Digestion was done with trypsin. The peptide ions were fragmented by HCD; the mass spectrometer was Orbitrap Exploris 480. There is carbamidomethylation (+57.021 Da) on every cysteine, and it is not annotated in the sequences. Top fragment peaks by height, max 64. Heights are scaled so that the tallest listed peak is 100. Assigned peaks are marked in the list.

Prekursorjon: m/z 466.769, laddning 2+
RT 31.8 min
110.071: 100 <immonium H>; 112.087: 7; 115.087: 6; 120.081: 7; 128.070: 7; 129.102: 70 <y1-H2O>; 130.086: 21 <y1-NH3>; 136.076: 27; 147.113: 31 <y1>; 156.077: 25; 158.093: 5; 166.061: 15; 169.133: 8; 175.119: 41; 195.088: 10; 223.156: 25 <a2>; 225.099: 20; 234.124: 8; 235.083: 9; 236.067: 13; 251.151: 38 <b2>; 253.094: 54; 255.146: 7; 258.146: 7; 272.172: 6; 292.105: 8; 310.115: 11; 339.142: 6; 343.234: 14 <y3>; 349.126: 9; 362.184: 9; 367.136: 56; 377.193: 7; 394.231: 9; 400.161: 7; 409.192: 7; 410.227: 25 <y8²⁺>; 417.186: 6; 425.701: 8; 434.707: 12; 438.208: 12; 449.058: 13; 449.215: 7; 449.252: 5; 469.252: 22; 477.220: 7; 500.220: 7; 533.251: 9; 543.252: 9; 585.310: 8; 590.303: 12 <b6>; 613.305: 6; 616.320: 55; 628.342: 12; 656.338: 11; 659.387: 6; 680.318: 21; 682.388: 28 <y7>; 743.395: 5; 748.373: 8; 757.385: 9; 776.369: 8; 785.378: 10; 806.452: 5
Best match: LHGGPQPVK
Match confidence: 0.98
Not ruled out: -
Monoisotopic mass: 931.5240 Da | Bond coverage: 4 of 8 | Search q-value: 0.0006 | Precursor neutral mass: 931.523 Da